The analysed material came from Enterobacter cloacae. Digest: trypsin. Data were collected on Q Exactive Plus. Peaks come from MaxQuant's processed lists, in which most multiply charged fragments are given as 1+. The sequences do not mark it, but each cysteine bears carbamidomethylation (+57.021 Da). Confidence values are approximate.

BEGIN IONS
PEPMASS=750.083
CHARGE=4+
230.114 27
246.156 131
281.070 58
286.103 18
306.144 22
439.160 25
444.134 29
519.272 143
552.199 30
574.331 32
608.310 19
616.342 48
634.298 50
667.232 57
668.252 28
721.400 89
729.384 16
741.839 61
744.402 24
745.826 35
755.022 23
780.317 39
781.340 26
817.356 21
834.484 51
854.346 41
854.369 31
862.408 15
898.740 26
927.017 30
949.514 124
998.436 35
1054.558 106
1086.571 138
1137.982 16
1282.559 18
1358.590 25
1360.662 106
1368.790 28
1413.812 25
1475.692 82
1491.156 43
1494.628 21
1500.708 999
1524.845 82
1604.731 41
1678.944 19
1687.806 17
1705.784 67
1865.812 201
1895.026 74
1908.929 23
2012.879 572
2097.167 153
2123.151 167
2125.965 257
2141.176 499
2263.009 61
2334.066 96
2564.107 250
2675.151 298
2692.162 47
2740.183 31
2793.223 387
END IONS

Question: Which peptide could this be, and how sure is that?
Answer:
- GFTQDDAHIFCTEDQVRDEVN[Deamidated]ACIR 99%

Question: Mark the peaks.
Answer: y4 = 519.272; y5 = 634.298; y7 = 862.408; y11 = 1360.662; y12 = 1475.692; y13 = 1604.731; y14 = 1705.784; y15 = 1865.812; y16 = 2012.879; y17 = 2125.965; y18 = 2263.009; y19 = 2334.066; y21 = 2564.107; y21^2+ = 1282.559; y22 = 2692.162; y23 = 2793.223; b3 = 306.144; y16-NH3^2+ = 998.436; y22-NH3 = 2675.151; b8-H2O = 854.346; p-NH3^4+ = 745.826; internal-TQ = 230.114; internal-DDAH = 439.160

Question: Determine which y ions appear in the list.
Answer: y4, y5, y7, y11, y12, y13, y14, y15, y16, y17, y18, y19, y21, y22 and y23.

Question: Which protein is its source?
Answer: Threonine--tRNA ligase (thrS, A0AB37VCB6), residues 378 to 402; it is shared, with other genes numbering 1.

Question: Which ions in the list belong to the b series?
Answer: b3.